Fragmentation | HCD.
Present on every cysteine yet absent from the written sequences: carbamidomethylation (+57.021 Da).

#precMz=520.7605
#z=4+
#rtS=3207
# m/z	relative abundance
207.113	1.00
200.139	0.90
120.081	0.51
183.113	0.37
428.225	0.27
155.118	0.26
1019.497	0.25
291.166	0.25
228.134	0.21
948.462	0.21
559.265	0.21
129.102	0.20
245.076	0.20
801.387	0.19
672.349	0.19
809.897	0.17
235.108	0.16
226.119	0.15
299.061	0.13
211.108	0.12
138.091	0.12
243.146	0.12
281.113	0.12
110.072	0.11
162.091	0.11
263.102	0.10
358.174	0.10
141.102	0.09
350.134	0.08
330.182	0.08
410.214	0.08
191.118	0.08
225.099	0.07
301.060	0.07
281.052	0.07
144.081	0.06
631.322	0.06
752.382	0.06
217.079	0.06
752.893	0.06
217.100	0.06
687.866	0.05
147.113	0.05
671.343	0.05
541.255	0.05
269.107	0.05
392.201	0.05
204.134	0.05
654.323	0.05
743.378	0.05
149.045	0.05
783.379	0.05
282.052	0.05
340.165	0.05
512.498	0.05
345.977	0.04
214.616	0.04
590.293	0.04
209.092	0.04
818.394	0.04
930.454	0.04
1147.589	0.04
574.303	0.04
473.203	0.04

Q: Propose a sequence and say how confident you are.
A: {"NLSFDEINKAFELMHSGK": 0.99}

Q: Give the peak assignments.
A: 147.113 = y(1); 204.134 = y(2); 291.166 = y(3); 428.225 = y(4); 214.616 = y(4)^2; 559.265 = y(5); 672.349 = y(6); 801.387 = y(7); 948.462 = y(8); 1019.497 = y(9); 1147.589 = y(10); 574.303 = y(10)^2; 631.322 = y(11)^2; 687.866 = y(12)^2; 752.382 = y(13)^2; 809.897 = y(14)^2; 228.134 = b(2); 129.102 = y(1)-H2O; 410.214 = y(4)-H2O; 541.255 = y(5)-H2O; 783.379 = y(7)-H2O; 930.454 = y(8)-H2O; 743.378 = y(13)-H2O^2; 211.108 = b(2)-NH3; 818.394 = b(14)-NH3^2; 200.139 = a(2); 207.113 = internal SF-CO; 225.099 = internal HS; 235.108 = internal SF; 243.146 = internal NK; 245.076 = internal DE; 263.102 = internal FD; 269.107 = internal MH; 350.134 = internal SFD; 110.072 = imm H; 120.081 = imm F

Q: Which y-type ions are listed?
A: y1, y2, y3, y4, y5, y6, y7, y8, y9, y10, y11, y12, y13 and y14.